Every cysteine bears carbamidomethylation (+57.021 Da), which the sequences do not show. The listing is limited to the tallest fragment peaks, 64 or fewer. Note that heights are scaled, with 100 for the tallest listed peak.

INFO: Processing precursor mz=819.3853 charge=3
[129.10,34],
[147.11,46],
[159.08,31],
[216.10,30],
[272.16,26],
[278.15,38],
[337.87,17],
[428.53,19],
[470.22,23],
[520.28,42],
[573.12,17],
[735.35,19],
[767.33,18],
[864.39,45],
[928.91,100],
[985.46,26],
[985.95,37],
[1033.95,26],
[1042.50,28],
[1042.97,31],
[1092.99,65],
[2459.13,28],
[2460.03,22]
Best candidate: TGLTNIEEENCQRYLDELMK
Reliability: good
Could also be: none
Modified residues: only the fixed ones | Elemental formula: C102H166N28O38S2 | Mass error: -0.8 ppm | Bonds covered: 9 of 19 | Protein: Ras GTPase-activating-like protein IQGAP1 (IQGAP1, P46940) | Location: 484-503 | Species: Homo sapiens | Cleavage: one end was not made by the enzyme
Labelled peaks: 129.10 = y1-H2O | 147.11 = y1 | 159.08 = b2 | 216.10 = internal TN | 272.16 = b3 | 278.15 = y2 | 470.22 = b5-NH3 | 520.28 = y4 | 735.35 = y11++ | 864.39 = y13++ | 928.91 = y14++ | 985.46 = y15++ | 985.95 = y15++ isotope | 1033.95 = y16-NH3++ | 1092.99 = y17++

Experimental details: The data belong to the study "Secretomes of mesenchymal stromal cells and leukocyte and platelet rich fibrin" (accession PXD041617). Organism(s): Homo sapiens. Conditions of this sample: material: L-PRF conditioned medium; extract: conditioned medium, 3 kDa ultrafiltration. Digestion protease: trypsin. Acquisition details: instrument LTQ Orbitrap Elite, fragmentation HCD.